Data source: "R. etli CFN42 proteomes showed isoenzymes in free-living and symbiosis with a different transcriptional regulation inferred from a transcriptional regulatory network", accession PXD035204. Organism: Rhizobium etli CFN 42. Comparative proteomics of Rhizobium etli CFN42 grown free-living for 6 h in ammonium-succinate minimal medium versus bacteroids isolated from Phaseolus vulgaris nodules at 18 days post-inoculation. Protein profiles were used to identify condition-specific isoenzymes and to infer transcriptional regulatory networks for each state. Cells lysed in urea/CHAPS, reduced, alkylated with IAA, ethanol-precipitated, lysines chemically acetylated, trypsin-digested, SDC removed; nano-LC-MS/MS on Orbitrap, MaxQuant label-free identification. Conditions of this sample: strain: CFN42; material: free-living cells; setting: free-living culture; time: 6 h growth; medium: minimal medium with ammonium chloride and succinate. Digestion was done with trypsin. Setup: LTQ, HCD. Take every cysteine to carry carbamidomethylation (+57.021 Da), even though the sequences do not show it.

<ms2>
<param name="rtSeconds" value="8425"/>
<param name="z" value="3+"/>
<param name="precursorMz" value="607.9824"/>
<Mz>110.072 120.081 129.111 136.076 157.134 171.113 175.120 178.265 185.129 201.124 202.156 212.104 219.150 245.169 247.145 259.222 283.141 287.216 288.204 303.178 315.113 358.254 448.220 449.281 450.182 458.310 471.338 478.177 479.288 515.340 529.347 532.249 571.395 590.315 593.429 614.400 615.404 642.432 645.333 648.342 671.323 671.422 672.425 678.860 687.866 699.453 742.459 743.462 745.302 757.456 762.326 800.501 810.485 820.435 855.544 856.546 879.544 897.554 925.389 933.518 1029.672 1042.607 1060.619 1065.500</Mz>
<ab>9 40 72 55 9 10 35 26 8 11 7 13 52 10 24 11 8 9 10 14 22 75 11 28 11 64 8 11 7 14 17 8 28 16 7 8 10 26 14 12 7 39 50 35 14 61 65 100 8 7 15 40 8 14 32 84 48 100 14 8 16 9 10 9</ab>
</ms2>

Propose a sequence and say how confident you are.
FVSNPGCYPTGAIGLIR
How sure: 0.99

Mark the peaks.
120.081,imm(F)
136.076,imm(Y)
157.134,internal AI-CO
171.113,internal IG
175.120,y1
185.129,internal AI
212.104,internal NP
219.150,a2
247.145,b2
288.204,y2
315.113,internal PGC
448.220,b4
449.281,y9²⁺
458.310,y4
478.177,internal PGCY
571.395,y5
642.432,y6
678.860,y13-H2O²⁺
687.866,y13²⁺
699.453,y7
745.302,b7-NH3
762.326,b7
800.501,y8
879.544,y9-H2O
897.554,y9
925.389,b8
1042.607,y10-H2O
1060.619,y10

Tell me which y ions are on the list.
y1, y2, y4, y5, y6, y7, y8, y9, y10 and y13.

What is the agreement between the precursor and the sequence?
The computed m/z is 607.9821; the error is therefore +0.6 ppm.